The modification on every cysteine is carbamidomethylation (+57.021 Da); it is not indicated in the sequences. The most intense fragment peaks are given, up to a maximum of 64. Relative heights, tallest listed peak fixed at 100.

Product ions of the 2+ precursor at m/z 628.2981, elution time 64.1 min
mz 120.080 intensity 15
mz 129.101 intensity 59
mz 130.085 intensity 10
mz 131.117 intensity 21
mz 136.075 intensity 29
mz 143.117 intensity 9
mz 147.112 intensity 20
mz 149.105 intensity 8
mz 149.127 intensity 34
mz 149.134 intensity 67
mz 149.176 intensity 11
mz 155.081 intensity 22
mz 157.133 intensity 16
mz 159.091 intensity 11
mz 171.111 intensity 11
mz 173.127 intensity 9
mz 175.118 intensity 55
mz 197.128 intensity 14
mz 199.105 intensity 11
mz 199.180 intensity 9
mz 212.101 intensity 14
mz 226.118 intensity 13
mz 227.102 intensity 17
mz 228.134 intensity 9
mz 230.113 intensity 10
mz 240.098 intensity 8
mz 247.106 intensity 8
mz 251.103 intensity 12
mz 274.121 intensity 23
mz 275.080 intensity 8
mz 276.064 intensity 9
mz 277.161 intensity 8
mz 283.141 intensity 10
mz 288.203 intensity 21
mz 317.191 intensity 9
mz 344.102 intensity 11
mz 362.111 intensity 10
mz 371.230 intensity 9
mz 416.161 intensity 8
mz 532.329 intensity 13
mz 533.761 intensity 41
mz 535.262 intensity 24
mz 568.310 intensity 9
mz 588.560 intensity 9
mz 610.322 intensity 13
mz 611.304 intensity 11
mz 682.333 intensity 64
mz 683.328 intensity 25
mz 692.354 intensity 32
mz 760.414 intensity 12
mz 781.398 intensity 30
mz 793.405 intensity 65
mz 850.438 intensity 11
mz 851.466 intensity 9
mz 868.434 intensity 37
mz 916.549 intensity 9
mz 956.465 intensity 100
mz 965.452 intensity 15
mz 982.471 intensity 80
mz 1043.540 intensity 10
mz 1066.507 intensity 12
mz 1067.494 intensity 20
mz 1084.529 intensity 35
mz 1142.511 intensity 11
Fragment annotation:
y1 175.118
y3 317.191
y5 535.262
y6 682.333
y7 781.398
y8 868.434
y9 982.471
y10 1142.511
b2 274.121
y9-NH3 965.452
internal CNS-H2O 344.102
internal CNS 362.111
imm. F 120.080
Peptide call: LCNSVFSMAAR (secure, 99%)
PTMs: only the fixed ones; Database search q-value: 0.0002; Taxon: Homo sapiens; Neutral mass: 1254.582 Da; Residues the ladder does not order: S7-M8
Probable co-eluting peptide: ATQYTCMLLR (2+), giving y2 288.203, y4 532.329, y5 692.354, y6 793.405, y7 956.465, y8 1084.529

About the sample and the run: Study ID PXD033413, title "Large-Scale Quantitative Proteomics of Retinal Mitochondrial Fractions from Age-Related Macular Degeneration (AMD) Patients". The origin of the sample is Homo sapiens. Experimental condition: material: retinal pigment epithelium, organelle-enriched fraction; clinical group: no AMD (Minnesota Grading System stage 1). Proteolytic enzyme: trypsin. Analysis was carried out on Orbitrap Fusion Lumos.